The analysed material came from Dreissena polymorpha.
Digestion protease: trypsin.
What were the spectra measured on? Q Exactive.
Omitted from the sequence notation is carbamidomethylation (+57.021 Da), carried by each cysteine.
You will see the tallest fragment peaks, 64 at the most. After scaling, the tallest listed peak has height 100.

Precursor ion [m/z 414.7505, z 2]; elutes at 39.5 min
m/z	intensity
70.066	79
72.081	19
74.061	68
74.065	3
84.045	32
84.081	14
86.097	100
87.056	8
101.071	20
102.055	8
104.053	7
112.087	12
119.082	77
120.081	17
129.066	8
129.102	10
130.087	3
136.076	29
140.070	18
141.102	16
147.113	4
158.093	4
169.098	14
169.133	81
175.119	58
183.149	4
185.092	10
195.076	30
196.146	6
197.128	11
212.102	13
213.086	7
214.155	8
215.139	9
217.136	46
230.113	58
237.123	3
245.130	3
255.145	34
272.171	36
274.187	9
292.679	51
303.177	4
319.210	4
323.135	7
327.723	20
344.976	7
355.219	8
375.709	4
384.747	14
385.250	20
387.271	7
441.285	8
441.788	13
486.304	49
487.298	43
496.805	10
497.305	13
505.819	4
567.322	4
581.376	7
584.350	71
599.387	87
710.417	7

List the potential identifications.
TQLTIPR, probability 0.99

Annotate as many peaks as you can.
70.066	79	immonium P
72.081	19	unassigned
74.061	68	a_1
74.065	3	unassigned
84.045	32	immonium Q-NH3
84.081	14	unassigned
86.097	100	immonium L/I
87.056	8	unassigned
101.071	20	immonium Q
102.055	8	unassigned
104.053	7	unassigned
112.087	12	immonium R-NH3
119.082	77	unassigned
120.081	17	unassigned
129.066	8	unassigned
129.102	10	unassigned
130.087	3	unassigned
136.076	29	unassigned
140.070	18	unassigned
141.102	16	unassigned
147.113	4	unassigned
158.093	4	y_1-NH3
169.098	14	unassigned
169.133	81	unassigned
175.119	58	y_1
183.149	4	unassigned
185.092	10	unassigned
195.076	30	unassigned
196.146	6	unassigned
197.128	11	internal LT-H2O
212.102	13	b_2-H2O
213.086	7	b_2-NH3
214.155	8	unassigned
215.139	9	internal LT
217.136	46	unassigned
230.113	58	b_2
237.123	3	unassigned
245.130	3	unassigned
255.145	34	y_2-NH3
272.171	36	y_2
274.187	9	unassigned
292.679	51	unassigned
303.177	4	unassigned
319.210	4	unassigned
323.135	7	unassigned
327.723	20	unassigned
344.976	7	unassigned
355.219	8	y_6-H2O²⁺
375.709	4	unassigned
384.747	14	unassigned
385.250	20	unassigned
387.271	7	unassigned
441.285	8	unassigned
441.788	13	unassigned
486.304	49	y_4
487.298	43	unassigned
496.805	10	unassigned
497.305	13	unassigned
505.819	4	unassigned
567.322	4	unassigned
581.376	7	y_5-H2O
584.350	71	unassigned
599.387	87	y_5
710.417	7	y_6-NH3